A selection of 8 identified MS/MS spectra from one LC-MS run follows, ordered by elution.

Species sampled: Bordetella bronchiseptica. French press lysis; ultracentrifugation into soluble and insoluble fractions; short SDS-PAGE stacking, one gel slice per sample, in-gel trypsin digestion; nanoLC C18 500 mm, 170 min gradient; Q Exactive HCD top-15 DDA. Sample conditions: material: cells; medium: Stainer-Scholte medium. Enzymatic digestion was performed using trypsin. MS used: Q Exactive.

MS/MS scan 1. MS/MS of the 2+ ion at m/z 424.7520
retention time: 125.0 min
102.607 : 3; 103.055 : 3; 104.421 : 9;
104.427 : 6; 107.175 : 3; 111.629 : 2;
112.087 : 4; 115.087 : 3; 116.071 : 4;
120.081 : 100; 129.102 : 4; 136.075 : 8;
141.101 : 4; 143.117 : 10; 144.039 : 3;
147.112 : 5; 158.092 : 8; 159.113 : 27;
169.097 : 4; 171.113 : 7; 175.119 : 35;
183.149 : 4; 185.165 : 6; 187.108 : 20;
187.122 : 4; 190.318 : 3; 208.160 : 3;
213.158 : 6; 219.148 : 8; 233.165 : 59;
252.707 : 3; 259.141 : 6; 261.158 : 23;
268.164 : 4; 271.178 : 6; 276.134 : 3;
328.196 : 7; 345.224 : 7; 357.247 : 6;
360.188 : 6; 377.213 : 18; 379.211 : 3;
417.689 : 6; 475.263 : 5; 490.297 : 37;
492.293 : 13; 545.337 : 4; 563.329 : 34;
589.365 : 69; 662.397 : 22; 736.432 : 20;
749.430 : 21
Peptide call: VSVAFGLR (high)
Annotation:
imm. R-NH3 112.087
imm. F 120.081
int(VA-CO) 143.117
y1-NH3 158.092
a2 159.113
b2-H2O 169.097
int(VA) 171.113
y1 175.119
b2 187.108
b3-H2O 268.164
y2-NH3 271.178
int(AFG) 276.134
y3-NH3 328.196
y3 345.224
y4-NH3 475.263
y4 492.293
y5 563.329
y6 662.397
y7 749.430
Probably co-isolated: LFVLTTR [z=2] - b2 261.158, y3 377.213, y4 490.297, y5 589.365, y6 736.432

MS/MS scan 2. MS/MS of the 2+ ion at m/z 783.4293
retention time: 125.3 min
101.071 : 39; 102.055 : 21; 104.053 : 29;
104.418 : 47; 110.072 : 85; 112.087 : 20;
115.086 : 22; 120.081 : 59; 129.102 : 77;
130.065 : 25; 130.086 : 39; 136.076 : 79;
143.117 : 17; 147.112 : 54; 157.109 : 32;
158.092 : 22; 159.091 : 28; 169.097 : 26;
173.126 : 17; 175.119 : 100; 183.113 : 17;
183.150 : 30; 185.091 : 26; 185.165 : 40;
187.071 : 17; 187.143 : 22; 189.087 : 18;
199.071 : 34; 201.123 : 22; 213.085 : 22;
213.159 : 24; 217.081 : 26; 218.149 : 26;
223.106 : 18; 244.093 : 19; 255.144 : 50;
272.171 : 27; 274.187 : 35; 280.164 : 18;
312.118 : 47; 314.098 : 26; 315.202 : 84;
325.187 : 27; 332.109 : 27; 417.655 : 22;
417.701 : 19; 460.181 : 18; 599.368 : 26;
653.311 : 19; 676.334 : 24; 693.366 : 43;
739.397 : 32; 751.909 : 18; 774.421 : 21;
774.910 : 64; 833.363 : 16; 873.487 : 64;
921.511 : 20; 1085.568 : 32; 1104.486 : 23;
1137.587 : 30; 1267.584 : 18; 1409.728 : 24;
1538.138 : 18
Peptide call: RPLNPDFVLNQPR (fairly high)
Annotation:
imm. Q 101.071
imm. R-NH3 112.087
imm. F 120.081
y1-H2O 157.109
y1-NH3 158.092
y1 175.119
y2-NH3 255.144
y2 272.171
int(PLN) 325.187
b6-NH3 676.334
b6 693.366
precursor-H2O²⁺ 774.421
precursor-NH3²⁺ 774.910
y7 873.487
y9 1085.568
y12 1409.728

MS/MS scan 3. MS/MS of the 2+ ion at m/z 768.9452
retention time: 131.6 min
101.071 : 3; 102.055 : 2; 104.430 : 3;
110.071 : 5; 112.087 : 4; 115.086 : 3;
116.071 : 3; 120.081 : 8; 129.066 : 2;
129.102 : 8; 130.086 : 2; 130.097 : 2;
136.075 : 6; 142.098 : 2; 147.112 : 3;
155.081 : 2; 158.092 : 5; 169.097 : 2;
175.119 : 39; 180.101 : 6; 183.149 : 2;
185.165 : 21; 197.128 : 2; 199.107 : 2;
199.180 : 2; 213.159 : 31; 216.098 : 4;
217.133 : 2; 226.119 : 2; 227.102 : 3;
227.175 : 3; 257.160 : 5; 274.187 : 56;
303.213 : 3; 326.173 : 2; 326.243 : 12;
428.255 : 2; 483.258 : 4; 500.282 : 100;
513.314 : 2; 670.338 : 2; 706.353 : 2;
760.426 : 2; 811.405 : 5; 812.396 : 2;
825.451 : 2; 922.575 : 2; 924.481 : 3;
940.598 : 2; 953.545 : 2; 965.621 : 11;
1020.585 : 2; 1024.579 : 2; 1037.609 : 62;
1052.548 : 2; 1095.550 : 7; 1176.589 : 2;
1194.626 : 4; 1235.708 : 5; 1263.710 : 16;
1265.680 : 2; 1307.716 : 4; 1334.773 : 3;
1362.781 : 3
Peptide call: VILVGNLGRDPEVR (fairly high)
Annotation:
imm. E 102.055
imm. R-NH3 112.087
y1-NH3 158.092
y1 175.119
a2 185.165
int(PE-CO) 199.107
int(IL-CO) 199.180
b2 213.159
int(PE) 227.102
int(IL) 227.175
y2-NH3 257.160
y2 274.187
int(PEV) 326.173
b3 326.243
y4-NH3 483.258
y4 500.282
precursor-NH3²⁺ 760.426
y7-NH3 811.405
b9 922.575
y8-NH3 924.481
b10-NH3 1020.585
b10 1037.609
y10-NH3 1095.550
y11-NH3 1194.626
a12 1235.708
b12 1263.710
y12-NH3 1307.716
a13 1334.773
b13 1362.781

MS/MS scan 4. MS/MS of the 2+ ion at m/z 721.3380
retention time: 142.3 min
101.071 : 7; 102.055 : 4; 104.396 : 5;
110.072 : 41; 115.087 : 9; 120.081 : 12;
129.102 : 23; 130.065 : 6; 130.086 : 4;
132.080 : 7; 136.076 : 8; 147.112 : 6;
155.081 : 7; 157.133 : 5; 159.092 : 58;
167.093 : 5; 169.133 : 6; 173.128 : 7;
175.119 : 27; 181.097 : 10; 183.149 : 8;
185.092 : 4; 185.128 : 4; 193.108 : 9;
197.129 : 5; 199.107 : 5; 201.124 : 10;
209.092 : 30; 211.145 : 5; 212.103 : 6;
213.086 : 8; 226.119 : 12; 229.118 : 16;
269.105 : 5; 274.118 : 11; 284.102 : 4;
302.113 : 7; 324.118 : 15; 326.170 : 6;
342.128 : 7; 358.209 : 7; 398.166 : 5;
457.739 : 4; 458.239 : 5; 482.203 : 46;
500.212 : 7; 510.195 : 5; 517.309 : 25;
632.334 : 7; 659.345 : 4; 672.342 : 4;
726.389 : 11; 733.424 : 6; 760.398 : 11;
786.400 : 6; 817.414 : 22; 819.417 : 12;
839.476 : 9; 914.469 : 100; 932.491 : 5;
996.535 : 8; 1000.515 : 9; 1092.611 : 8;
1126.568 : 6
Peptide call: EPDWPGGADAASLR (high)
Annotation:
a1 102.055
int(PG) 155.081
imm. W 159.092
int(SL-CO) 173.128
y1 175.119
int(PD-CO) 185.092
a2 199.107
int(SL) 201.124
b2-H2O 209.092
int(PGG) 212.103
int(PD) 213.086
int(DW-CO) 274.118
int(DW) 302.113
b3-H2O 324.118
b3 342.128
y3-NH3 358.209
int(PGGAD) 398.166
y10²⁺ 457.739
y10²⁺+i 458.239
b4-H2O 510.195
y5 517.309
y6 632.334
y8 760.398
y9 817.414
y10 914.469

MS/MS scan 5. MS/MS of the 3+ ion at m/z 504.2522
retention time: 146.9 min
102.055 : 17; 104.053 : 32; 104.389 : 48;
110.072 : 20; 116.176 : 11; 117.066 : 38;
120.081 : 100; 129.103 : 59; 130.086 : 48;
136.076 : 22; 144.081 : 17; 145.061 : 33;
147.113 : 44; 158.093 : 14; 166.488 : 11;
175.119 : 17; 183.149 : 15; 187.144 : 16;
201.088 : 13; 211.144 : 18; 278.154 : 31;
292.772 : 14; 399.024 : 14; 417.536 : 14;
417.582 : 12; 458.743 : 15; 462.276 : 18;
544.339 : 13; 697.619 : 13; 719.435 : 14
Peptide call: SGDM[Oxidation]RPLFEAIMK (fairly high)
Annotation:
imm. E 102.055
imm. M 104.053
a2 117.066
imm. F 120.081
y1-H2O 129.103
y1-NH3 130.086
b2 145.061
y1 147.113
int(PL-CO) 183.149
int(EA) 201.088
int(PL) 211.144
y2 278.154
y4 462.276

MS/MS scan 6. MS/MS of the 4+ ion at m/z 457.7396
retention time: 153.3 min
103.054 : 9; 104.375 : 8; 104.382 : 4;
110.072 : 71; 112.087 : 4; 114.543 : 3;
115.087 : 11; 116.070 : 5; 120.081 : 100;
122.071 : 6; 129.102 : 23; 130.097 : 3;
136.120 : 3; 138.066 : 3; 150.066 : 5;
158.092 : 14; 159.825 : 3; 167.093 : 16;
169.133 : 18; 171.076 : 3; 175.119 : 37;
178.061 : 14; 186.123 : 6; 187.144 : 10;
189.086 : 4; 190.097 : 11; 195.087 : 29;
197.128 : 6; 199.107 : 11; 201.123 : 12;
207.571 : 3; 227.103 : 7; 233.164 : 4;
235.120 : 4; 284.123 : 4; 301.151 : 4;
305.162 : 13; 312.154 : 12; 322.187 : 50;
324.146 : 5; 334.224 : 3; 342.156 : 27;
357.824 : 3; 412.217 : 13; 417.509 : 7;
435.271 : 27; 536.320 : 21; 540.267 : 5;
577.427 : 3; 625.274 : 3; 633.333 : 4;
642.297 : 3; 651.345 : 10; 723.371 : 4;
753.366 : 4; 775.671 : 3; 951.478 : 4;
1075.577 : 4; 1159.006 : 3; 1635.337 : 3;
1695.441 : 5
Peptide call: FGHPEGKPVDLDTLFR (high)
Annotation:
imm. H 110.072
imm. R-NH3 112.087
imm. F 120.081
y1-NH3 158.092
int(GH-CO) 167.093
int(PV-CO) 169.133
y1 175.119
int(GK) 186.123
int(GH) 195.087
int(PV) 197.128
int(PE-CO) 199.107
int(PE) 227.103
int(HP) 235.120
int(PEG) 284.123
y2-NH3 305.162
int(PVD) 312.154
y2 322.187
b3-H2O 324.146
b3 342.156
int(PEGK) 412.217
y3 435.271
y4 536.320
int(PVDLD) 540.267
b6 625.274
y5-H2O 633.333
y5 651.345
b7 753.366
y9 1075.577

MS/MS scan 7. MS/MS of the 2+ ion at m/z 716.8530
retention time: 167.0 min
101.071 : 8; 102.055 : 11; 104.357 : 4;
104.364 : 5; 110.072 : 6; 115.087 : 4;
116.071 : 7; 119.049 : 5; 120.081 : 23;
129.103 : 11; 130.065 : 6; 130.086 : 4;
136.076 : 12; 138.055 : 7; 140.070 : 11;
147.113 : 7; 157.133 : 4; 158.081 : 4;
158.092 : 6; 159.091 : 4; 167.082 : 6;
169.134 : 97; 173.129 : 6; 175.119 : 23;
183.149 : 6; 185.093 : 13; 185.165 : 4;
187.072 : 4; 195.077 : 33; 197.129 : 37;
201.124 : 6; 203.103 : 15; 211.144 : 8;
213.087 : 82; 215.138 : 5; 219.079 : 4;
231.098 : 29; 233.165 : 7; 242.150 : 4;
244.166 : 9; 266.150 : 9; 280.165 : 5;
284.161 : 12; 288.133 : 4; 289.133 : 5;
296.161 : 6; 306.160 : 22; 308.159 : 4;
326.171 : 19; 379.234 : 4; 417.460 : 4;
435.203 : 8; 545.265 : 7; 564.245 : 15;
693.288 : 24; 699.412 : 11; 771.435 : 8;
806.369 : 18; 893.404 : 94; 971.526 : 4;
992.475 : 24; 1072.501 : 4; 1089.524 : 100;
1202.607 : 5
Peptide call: ETLPVSLEEEMR (high)
Annotation:
a1 102.055
y1-NH3 158.092
int(PV-CO) 169.134
int(SL-CO) 173.129
y1 175.119
int(LP-CO) 183.149
int(PV) 197.129
int(SL) 201.124
a2 203.103
int(LP) 211.144
b2-H2O 213.087
int(TL) 215.138
b2 231.098
int(PVS-H2O) 266.150
int(PVS) 284.161
y2-NH3 289.133
y2 306.160
b3-H2O 326.171
y3 435.203
y9²⁺ 545.265
y4 564.245
y5 693.288
y6 806.369
y7 893.404
y8 992.475
y9-NH3 1072.501
y9 1089.524
y10 1202.607

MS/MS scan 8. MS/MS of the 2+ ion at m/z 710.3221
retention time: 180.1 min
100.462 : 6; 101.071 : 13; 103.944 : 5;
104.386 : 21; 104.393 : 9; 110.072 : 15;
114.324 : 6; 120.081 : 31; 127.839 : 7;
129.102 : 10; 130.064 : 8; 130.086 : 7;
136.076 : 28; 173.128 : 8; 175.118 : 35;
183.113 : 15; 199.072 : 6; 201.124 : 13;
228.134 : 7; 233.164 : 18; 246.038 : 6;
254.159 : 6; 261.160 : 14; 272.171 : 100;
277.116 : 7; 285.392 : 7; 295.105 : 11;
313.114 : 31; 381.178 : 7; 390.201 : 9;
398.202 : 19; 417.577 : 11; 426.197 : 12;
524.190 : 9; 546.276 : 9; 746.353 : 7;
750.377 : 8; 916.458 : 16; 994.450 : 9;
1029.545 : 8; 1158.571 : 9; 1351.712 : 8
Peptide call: [Gln->pyro-Glu]-QSNIDEYLSDPR (high)
Annotation:
imm. Q 101.071
imm. Y 136.076
int(LS-CO) 173.128
y1 175.118
int(LS-H2O) 183.113
b2 199.072
int(LS) 201.124
int(NI) 228.134
y2-H2O 254.159
y2 272.171
b3-H2O 295.105
b3 313.114
a4 398.202
b4 426.197
y6 750.377
y8 994.450